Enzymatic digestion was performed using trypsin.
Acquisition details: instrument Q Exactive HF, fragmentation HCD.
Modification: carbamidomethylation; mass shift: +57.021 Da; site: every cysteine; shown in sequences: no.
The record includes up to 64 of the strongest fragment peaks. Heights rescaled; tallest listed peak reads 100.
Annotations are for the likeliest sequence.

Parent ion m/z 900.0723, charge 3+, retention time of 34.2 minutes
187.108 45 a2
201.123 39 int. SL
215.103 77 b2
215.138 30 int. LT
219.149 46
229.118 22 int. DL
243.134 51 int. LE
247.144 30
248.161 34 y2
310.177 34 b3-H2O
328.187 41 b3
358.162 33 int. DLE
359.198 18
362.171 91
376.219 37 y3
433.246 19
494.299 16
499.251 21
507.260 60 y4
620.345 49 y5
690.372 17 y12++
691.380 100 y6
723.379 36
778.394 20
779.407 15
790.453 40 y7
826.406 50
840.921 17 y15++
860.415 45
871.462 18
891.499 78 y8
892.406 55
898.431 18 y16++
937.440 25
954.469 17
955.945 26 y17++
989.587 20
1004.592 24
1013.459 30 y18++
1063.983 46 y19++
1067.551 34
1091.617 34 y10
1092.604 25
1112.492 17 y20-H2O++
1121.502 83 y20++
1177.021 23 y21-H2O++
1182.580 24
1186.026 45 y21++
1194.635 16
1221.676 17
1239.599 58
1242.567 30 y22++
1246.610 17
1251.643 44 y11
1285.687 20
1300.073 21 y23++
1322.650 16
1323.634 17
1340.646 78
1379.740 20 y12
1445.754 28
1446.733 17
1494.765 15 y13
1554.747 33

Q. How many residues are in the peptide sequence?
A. 24 residues in total.

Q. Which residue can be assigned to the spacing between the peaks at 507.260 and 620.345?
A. Taking the difference yields 113.085, in agreement with leucine or isoleucine (L/I), residue mass 113.084.

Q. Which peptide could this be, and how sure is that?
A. VDLEDTDDDADDKCSLTVALMQTK
Conf.: 0.99